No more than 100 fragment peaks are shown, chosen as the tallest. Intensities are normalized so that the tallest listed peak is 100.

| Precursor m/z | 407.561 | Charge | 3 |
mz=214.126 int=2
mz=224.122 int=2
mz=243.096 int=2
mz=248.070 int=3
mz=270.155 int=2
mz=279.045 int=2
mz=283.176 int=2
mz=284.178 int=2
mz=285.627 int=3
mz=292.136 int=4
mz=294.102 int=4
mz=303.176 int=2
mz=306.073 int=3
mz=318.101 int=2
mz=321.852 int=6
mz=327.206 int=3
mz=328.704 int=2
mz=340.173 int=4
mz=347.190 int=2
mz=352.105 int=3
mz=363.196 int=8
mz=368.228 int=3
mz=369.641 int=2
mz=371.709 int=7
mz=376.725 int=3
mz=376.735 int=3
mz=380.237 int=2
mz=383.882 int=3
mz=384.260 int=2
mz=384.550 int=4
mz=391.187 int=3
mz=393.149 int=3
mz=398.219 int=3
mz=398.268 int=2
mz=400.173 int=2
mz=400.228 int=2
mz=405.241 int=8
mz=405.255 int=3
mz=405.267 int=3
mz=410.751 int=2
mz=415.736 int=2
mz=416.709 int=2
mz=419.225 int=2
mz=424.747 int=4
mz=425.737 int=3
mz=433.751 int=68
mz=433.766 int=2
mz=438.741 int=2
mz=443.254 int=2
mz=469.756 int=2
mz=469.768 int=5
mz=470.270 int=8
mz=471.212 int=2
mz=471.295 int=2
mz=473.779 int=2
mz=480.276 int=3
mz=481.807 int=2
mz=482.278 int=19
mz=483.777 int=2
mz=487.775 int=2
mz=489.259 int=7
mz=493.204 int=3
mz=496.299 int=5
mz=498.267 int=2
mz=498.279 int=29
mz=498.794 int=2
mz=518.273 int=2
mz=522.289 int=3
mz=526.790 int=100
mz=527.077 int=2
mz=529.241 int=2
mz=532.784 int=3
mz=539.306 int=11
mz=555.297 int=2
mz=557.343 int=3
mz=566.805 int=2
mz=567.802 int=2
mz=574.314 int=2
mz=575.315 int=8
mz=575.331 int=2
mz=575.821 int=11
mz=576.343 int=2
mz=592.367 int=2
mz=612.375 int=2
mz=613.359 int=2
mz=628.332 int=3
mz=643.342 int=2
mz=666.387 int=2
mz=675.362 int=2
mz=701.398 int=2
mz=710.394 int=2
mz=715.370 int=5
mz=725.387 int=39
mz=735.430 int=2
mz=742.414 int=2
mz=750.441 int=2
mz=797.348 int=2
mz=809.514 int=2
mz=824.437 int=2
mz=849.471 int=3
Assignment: APGGPVPRAGRW
Estimated confidence: almost certain
Calculated mass: 1219.6574 Da
Species: Mus musculus
Neutral mass: 1219.661 Da
Order not shown by the fragments: P5-V6, P7-R8, A9-W12
Peak annotations:
y6-NH3(2+): 363.196
y6(2+): 371.709
y11(3+): 383.882
y8(2+): 469.768
y4: 489.259
y9(2+): 498.279
y10-NH3(2+): 518.273
y10(2+): 526.790
y11-NH3(2+): 566.805
y11(2+): 575.315
y5-NH3: 628.332
y6-NH3: 725.387
y6: 742.414

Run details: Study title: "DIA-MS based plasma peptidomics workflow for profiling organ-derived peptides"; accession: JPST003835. Organism(s): Mus musculus. The study builds a DIA-MS peptidomics workflow for mouse plasma, using organ-derived peptides to make empirical spectral libraries. Peptide extracts from plasma and eleven organs were acquired by DDA and DIA, used to build libraries, and then applied to plasma DIA data. Sample details: material: pancreas; extract: endogenous peptide extract. Take into account that no protease digestion was applied to these peptides. MS used: timsTOF HT.